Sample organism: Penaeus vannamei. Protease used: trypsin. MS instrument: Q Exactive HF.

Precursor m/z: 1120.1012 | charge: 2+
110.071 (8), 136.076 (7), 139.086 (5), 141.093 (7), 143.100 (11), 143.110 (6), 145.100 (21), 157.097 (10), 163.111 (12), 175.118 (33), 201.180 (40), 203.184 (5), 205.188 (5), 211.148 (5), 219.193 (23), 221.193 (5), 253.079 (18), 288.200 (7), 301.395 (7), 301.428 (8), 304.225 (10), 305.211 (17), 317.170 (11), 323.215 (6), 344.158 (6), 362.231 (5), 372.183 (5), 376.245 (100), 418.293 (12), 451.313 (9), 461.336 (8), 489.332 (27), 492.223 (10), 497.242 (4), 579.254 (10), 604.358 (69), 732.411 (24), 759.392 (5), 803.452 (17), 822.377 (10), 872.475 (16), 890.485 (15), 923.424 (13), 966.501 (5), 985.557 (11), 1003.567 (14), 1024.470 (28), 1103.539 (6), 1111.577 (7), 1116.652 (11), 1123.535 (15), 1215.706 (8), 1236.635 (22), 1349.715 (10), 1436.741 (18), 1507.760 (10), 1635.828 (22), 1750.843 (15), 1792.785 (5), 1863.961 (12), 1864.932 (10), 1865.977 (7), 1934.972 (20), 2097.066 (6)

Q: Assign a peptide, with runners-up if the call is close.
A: [+304.2054]-ALDQASILVTTGSVSMGER, probability 0.99

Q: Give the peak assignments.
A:
mz,ion
175.118,y1
305.211,whole tag
344.158,y3-NH3
376.245,b1
461.336,a2
489.332,b2
492.223,y4
579.254,y5
604.358,b3
732.411,b4
803.452,b5
822.377,y8
872.475,b6-H2O
890.485,b6
923.424,y9
985.557,b7-H2O
1003.567,b7
1024.470,y10
1111.577,precursor-NH3++
1116.652,b8
1123.535,y11
1215.706,b9
1236.635,y12
1349.715,y13
1436.741,y14
1507.760,y15
1635.828,y16
1750.843,y17
1863.961,y18

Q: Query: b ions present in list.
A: b1, b2, b3, b4, b5, b6, b7, b8 and b9.

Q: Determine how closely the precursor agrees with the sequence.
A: Expected m/z 1120.0989; deviation +2.1 ppm.

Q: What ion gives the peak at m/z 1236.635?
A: That's y12 at m/z 1236.635, in other words the last 12 residues (LVTTGSVSMGER), charge 1+.

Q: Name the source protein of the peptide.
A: Gephyrin (C7M84_002958, A0A3R7SWB1), residues 477 to 495.